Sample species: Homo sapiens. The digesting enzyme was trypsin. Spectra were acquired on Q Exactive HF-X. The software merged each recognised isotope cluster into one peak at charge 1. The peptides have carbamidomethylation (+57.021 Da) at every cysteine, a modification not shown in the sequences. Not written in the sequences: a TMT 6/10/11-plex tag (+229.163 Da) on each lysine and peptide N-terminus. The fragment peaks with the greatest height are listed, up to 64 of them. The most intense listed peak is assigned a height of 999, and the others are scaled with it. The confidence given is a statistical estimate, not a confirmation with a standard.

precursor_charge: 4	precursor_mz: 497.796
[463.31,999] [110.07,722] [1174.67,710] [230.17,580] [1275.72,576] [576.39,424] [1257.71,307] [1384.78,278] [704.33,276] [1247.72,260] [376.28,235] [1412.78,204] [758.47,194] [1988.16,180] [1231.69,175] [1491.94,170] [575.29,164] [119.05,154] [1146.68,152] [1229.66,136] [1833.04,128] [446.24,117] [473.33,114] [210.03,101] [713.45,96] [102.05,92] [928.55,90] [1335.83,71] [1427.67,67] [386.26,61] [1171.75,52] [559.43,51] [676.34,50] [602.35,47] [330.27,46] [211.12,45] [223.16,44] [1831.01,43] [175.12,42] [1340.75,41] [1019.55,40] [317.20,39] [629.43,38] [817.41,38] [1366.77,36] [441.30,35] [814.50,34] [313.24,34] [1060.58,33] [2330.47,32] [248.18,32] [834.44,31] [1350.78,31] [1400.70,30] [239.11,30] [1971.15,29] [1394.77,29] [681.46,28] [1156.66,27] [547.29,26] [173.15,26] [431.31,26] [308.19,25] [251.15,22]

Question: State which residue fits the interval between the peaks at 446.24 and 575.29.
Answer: The spacing comes out at 129.05. That corresponds to glutamate (E), residue mass 129.04.

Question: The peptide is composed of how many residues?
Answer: 11 residues in total.

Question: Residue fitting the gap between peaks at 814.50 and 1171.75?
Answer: Measured gap 357.25 versus residue mass 357.26: a match to lysine (K) with a TMT 6/10/11-plex tag.

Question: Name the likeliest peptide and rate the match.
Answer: SEEELKTHISK - very strong, 99%

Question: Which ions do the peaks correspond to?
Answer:
- 102.05: imm E
- 110.07: imm H
- 211.12: int TH-CO
- 223.16: y2-H2O++
- 230.17: cleaved tag
- 239.11: int TH
- 251.15: int HI
- 317.20: b1
- 376.28: y1
- 446.24: b2
- 463.31: y2
- 547.29: a3
- 575.29: b3
- 576.39: y3
- 676.34: a4
- 704.33: b4
- 713.45: y4
- 814.50: y5
- 817.41: b5
- 1146.68: a6
- 1156.66: b6-H2O
- 1171.75: y6
- 1174.67: b6
- 1247.72: a7
- 1257.71: b7-H2O
- 1275.72: b7
- 1384.78: a8
- 1394.77: b8-H2O
- 1412.78: b8
- 1988.16: precursor

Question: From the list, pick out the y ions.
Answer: y1, y2, y3, y4, y5 and y6.

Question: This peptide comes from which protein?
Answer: X-ray repair cross-complementing protein 6 (XRCC6, P12956), residues 560 to 570.

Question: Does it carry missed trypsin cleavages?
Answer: 1: after K6.

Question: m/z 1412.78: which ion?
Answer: You are looking at b8 at m/z 1412.78, which corresponds to the first 8 residues (SEEELKTH), charge 1+.